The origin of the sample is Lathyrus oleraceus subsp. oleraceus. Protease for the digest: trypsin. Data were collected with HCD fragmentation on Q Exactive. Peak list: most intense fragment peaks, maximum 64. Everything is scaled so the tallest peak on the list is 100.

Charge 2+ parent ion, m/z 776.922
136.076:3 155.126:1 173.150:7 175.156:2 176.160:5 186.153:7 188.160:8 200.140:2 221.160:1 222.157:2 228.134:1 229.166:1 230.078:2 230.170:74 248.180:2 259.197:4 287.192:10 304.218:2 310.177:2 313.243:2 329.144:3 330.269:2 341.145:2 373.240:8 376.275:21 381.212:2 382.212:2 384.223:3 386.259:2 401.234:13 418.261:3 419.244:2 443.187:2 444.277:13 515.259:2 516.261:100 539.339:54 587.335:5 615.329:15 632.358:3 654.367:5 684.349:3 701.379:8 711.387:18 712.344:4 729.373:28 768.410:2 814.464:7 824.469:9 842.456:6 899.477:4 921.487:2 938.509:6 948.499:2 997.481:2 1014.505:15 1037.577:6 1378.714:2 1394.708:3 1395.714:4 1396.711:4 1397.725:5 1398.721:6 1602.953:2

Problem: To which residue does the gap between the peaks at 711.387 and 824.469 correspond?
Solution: gap=113.082; residue=leucine or isoleucine (L/I); residue mass=113.084

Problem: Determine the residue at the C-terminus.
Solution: The residue is lysine (K).

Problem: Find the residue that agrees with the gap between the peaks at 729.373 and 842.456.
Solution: Observed difference: 113.083. Matching residue: leucine or isoleucine (L/I). Residue mass: 113.084.

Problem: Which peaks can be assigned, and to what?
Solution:
y1 376.275
y2 539.339
y3 654.367
y4 711.387
y5 824.469
y6 938.509
y7 1037.577
b1 287.192
b2 401.234
b3 516.261
b4 615.329
b5 729.373
b6 842.456
b7 899.477
b8 1014.505
y6-NH3 921.487
b5-NH3 712.344
b8-NH3 997.481
a1 259.197
a2 373.240
a4 587.335
a5 701.379
a6 814.464
precursor-NH3++ 768.410
internal NL-CO 200.140
internal NL 228.134
internal ND 230.078
internal NDV 329.144
internal VNLG 384.223
internal NDVN 443.187
immonium Y 136.076
cleaved tag 230.170

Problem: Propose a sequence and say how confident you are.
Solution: [+229.1629]-GNDVNLGDYK[+229.1629], 0.99

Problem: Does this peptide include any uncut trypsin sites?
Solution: Missed cleavages: none.

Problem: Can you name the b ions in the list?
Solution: b1, b2, b3, b4, b5, b6, b7 and b8.